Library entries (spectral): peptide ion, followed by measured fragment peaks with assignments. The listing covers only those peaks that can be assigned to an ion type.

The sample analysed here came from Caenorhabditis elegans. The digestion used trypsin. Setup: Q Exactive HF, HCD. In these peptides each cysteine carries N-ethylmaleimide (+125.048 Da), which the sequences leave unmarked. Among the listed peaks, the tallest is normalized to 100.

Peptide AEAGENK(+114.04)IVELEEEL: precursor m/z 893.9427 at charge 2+
132.102 37 y1
173.092 23 a2
201.087 35 b2
243.134 100 y2-H2O
258.109 10 internal EAG
261.144 13 y2
272.124 11 b3
342.203 10 internal IVE
370.124 15 internal EEE-H2O
372.176 43 y3-H2O
388.135 16 internal EEE
501.219 21 y4-H2O
569.337 10 internal NK(+114.04)IV
578.286 18 b10^2
814.366 24 b7
927.455 32 b8
1026.521 32 b9
1155.565 30 b10
1268.654 16 b11
1397.689 15 b12
Match probability: 99%